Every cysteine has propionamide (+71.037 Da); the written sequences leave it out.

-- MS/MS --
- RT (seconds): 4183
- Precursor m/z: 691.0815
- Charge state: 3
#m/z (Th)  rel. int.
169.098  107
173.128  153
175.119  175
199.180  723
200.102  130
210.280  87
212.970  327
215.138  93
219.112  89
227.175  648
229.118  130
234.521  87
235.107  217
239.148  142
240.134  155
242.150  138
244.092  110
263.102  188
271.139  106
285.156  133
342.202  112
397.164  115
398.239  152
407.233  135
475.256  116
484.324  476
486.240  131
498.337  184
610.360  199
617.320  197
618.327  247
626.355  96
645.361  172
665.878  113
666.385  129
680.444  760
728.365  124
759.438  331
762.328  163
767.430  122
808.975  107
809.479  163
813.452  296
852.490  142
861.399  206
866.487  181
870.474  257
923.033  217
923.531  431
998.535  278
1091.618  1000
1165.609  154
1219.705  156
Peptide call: ILLDVGLQKPAAGDPVPLVR, 0.75; alternatively ILLDVGLQKPAAGDPVPIVR, 0.25
The I/L forms fit the peaks equally well.
Precursor neutral mass: 2070.223 Da
Fragment assignments (top candidate): 175.119 is y1, 484.324 is y4, 680.444 is y6, 398.239 is y7^2, 852.490 is y8, 923.531 is y9, 1091.618 is y11, 1219.705 is y12, 610.360 is y12^2, 759.438 is y15^2, 808.975 is y16^2, 866.487 is y17^2, 923.033 is y18^2, 227.175 is b2, 665.878 is y13-17^2, 199.180 is a2, 169.098 is int PA, 200.102 is int AAG, 229.118 is int LD, 240.134 is int PAA, 242.150 is int LQ, 244.092 is int AGD, 342.202 is int LLD, 666.385 is y13-17^2 isotope, 809.479 is y16^2 isotope

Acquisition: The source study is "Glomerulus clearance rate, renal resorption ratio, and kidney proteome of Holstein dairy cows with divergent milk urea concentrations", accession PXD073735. Origin (species): Bos taurus. The sample: strain: German Holstein; material: kidney cortex and medulla; medium: total mixed ration, 15% crude protein. The enzyme used for digestion was trypsin. Recorded on Q Exactive HF.